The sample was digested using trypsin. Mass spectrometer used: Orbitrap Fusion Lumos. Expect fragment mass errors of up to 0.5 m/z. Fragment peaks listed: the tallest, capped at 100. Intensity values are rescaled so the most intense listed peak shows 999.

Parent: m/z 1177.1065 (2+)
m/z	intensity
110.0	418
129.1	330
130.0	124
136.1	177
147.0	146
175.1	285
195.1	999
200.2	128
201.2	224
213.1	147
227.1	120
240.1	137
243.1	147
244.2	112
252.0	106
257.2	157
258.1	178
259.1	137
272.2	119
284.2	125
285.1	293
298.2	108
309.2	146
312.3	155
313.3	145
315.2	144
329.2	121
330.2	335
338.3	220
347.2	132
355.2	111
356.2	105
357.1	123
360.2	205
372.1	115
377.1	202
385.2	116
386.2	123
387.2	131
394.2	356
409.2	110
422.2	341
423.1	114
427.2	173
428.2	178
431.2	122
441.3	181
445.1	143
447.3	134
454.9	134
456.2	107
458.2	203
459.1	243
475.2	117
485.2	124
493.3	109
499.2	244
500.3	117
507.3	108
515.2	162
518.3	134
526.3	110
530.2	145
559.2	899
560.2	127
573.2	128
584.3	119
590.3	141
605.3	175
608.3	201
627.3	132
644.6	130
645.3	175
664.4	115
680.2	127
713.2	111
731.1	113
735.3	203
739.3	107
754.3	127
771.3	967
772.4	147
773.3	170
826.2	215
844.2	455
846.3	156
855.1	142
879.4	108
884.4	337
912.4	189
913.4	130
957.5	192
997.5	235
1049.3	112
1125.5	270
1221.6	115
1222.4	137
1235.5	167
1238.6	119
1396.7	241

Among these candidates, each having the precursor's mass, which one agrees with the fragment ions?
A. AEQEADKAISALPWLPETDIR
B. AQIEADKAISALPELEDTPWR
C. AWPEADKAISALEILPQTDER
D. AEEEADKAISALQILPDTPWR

Selected: D, AEEEADKAISALQILPDTPWR.

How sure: high, 99%
Explained peaks: 175.1: y1+, 201.2: b2+, 330.2: b3+, 431.2: a4+, 458.2: y3+, 459.1: b4+, 530.2: b5+, 559.2: y4+, 560.2: y4+ iso1, 645.3: b6+, 754.3: y6-NH3+, 771.3: y6+, 772.4: y6+ iso1, 773.3: b7+, 844.2: b8+, 855.1: y15++, 884.4: y7+, 957.5: b9+, 997.5: y8+, 1125.5: y9+, 1221.6: y10-NH3+, 1238.6: y10+, 1396.7: y12+